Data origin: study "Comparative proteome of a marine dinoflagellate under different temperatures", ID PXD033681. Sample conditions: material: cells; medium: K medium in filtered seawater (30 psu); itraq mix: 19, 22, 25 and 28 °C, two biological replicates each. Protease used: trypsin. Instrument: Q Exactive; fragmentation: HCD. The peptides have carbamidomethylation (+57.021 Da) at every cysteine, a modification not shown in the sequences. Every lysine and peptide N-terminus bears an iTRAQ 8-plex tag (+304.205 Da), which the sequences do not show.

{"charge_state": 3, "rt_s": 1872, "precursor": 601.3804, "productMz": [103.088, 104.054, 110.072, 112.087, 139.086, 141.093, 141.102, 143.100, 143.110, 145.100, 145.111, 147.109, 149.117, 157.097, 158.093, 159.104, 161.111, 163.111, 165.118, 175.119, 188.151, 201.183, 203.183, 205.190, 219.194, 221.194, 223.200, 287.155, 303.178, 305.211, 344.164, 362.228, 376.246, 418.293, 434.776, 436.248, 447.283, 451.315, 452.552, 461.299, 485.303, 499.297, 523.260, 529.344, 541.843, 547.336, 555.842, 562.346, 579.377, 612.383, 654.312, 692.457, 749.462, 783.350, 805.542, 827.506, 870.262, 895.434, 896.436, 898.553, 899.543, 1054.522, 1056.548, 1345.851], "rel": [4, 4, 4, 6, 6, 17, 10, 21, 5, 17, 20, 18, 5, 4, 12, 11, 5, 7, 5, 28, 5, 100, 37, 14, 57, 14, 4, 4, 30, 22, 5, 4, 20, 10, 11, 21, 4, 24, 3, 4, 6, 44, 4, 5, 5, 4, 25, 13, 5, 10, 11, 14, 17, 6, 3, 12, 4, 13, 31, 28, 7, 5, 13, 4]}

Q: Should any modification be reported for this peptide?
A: No, there is none to report.

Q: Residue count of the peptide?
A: Length: 7 residues.

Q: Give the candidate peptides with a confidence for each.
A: MKEILQK - 0.99

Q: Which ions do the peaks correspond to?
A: imm. M at 104.054, cleaved tag at 305.211, b2^2 at 434.776, b1 at 436.248, y1 at 451.315, b3^2 at 499.297, b4-17^2 at 547.336, b4^2 at 555.842, y2-17 at 562.346, y2 at 579.377, b5^2 at 612.383, y3 at 692.457, y4 at 805.542